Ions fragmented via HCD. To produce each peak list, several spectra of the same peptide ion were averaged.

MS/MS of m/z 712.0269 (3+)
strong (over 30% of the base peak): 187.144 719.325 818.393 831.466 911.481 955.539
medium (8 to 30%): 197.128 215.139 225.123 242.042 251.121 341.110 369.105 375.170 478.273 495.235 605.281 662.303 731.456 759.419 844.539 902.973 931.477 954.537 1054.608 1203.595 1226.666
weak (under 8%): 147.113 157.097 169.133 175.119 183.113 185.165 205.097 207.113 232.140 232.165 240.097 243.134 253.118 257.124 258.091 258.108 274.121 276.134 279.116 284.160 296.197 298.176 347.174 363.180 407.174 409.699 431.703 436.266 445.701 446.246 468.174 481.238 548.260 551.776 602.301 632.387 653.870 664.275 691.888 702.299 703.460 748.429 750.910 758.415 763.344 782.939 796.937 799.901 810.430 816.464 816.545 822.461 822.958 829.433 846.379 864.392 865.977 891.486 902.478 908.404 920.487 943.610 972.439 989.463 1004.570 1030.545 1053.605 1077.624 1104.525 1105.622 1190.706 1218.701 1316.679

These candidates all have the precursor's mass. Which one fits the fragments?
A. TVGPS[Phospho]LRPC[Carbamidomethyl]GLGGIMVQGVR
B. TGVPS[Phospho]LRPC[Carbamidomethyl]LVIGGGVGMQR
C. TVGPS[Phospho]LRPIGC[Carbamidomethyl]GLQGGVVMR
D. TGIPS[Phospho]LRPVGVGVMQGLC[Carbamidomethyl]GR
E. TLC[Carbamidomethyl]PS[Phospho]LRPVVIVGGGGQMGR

TLC[Carbamidomethyl]PS[Phospho]LRPVVIVGGGGQMGR, listed as E. Match counts for b and y ions: 1 for A, 1 for B, 1 for C, 3 for D and 21 for E.

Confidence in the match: 99%
Fragment annotation:
m/z 157.097: VG internal
m/z 175.119: y1
m/z 187.144: a2
m/z 197.128: b2-H2O
m/z 215.139: b2
m/z 232.140: y2
m/z 258.091: C[Carbamidomethyl]P internal
m/z 274.121: LC[Carbamidomethyl] internal
m/z 296.197: PVV internal
m/z 347.174: a3
m/z 363.180: y3
m/z 375.170: b3
m/z 409.699: y9++
m/z 445.701: b7-H2O++
m/z 548.260: y5
m/z 602.301: b10++
m/z 605.281: y6
m/z 662.303: y7
m/z 691.888: y14++
m/z 702.299: y8-NH3
m/z 719.325: y8
m/z 748.429: y15++
m/z 782.939: y16-H3PO4++
m/z 810.430: b7-H3PO4
m/z 818.393: y9
m/z 831.466: y17-H3PO4++
m/z 902.973: b18-H3PO4++
m/z 908.404: b7
m/z 911.481: y18-H3PO4++
m/z 931.477: y10
m/z 1030.545: y11
m/z 1104.525: b9
m/z 1105.622: b10-H3PO4
m/z 1203.595: b10
m/z 1218.701: b11-H3PO4
m/z 1226.666: y13
m/z 1316.679: b11